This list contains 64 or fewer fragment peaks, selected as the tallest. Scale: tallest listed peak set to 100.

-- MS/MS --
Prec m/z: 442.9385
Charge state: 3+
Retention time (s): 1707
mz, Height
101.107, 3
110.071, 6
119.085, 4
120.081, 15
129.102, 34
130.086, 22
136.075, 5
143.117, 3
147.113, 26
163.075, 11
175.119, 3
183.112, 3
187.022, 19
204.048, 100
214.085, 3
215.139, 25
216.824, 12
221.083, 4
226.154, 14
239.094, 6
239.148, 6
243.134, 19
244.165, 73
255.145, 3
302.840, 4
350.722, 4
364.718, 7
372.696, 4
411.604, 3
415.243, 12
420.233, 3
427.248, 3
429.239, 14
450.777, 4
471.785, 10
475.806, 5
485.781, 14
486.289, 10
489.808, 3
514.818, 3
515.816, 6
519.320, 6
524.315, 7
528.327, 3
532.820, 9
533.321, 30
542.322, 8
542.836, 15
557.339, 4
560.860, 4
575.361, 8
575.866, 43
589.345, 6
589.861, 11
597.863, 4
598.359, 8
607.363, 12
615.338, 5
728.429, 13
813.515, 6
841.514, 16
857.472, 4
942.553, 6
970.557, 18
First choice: IEIAHRHLIPK
Posterior probability: 99%
Mods: none
Elemental formula: C61H103N19O14
Calculated mass: 1325.7932 Da
Mass error: +0.4 ppm
Cleavages seen: 7 of 10
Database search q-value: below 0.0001
Taxon: Mus musculus
Observed mass: 1325.794 Da
Order not fixed by the main ion series: I3-A4, H5-H7
What each peak is: 101.107 [immonium K]; 110.071 [immonium H]; 129.102 [y(1)-H2O]; 130.086 [y(1)-NH3]; 147.113 [y(1)]; 215.139 [a(2)]; 226.154 [y(2)-H2O]; 243.134 [b(2)]; 244.165 [y(2)]; 420.233 [b(7)-H2O²⁺]; 429.239 [b(7)²⁺]; 450.777 [y(7)²⁺]; 485.781 [b(8)²⁺]; 533.321 [b(9)-H2O²⁺]; 542.322 [b(9)²⁺]; 542.836 [y(9)²⁺]; 598.359 [y(10)-H2O²⁺]; 607.363 [y(10)²⁺]; 857.472 [b(7)]; 970.557 [b(8)]

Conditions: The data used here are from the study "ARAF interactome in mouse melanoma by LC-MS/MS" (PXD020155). The sample originates from Mus musculus. Recorded for this sample: strain: NRAS-mutated mouse melanoma cells; material: cultured melanoma cells; medium: HAM F-12 with 10% fetal bovine serum; extract: anti-ARAF immunoprecipitation, on-bead tryptic digest. Peptides were generated by digestion with trypsin. Acquisition details: instrument Q Exactive HF-X, fragmentation HCD.